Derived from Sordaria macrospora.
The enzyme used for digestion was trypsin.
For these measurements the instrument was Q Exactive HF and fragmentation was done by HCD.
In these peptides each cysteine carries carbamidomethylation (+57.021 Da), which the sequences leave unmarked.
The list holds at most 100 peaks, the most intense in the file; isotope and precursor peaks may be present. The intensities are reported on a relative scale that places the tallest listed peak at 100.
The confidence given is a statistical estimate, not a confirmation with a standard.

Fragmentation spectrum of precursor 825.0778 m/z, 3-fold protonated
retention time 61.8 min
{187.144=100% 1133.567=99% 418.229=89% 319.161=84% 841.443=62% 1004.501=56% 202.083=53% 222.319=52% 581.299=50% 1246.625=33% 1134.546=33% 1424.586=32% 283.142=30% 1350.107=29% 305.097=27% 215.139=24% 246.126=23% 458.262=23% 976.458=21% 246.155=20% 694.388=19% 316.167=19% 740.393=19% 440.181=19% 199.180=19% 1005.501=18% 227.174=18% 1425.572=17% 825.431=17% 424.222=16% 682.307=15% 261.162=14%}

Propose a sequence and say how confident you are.
TLKDPANVNNCIEYFLYVGDK, probability 0.99

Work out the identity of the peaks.
y3 +GDK = 319.161, y4 +V = 418.229, y5 +Y = 581.299, y6 +L = 694.388, y7 +F = 841.443, y8 +Y = 1004.501, y9 +E = 1133.567, y10 +I = 1246.625, b2 +TL = 215.139, b4 +KD = 458.262, b7 +PAN = 740.393, a2 = 187.144, internal FL = 261.162, internal PAN = 283.142, internal YFL = 424.222, internal EYF = 440.181, y8 isotope = 1005.501

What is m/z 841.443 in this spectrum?
The peak at m/z 841.443 comes from y7, that is, the last 7 residues (FLYVGDK), charge 1+.

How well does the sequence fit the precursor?
Theory gives m/z 825.0738; the error is then +4.9 ppm.

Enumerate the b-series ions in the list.
b2, b4 and b7.

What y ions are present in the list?
y3, y4, y5, y6, y7, y8, y9 and y10.